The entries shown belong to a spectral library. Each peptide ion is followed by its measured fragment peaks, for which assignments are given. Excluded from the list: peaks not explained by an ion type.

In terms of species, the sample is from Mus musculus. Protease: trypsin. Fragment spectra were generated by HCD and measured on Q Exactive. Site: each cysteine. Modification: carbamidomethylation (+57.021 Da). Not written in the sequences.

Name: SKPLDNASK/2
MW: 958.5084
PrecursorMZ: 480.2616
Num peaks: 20
70.066 42 imm(P)
84.082 97 imm(K-17)
86.097 28 imm(L/I)
129.103 999 y1-18
130.087 28 y1-17
147.113 96 y1
198.124 92 b2-18
199.108 28 b2-17
216.135 256 b2
234.145 129 y2
326.171 19 int. PLD
372.699 240 y7^2
419.227 36 y4
471.252 16 precursor-18^2
471.750 19 precursor-17^2
511.252 38 int. PLDNA
534.252 43 y5
647.338 28 y6
727.367 14 y7-17
744.390 383 y7
Confidence: 99%

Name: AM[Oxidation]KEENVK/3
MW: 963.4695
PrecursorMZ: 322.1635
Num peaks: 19
72.082 494 imm(V)
74.061 161 y1^2
84.045 167 imm(E-18)
84.082 894 imm(K-17)
102.056 179 imm(E)
129.103 999 y1-18
130.087 413 y1-17
147.113 780 y1
155.082 92 b2-64
246.182 198 y2
300.832 566 precursor-64^3
360.225 123 y3
365.193 215 y6-17^2
373.706 234 y6^2
415.225 432 y7-64^2
447.225 462 y7^2
489.270 101 y4
600.301 85 y5-18
618.311 288 y5
Confidence: 99%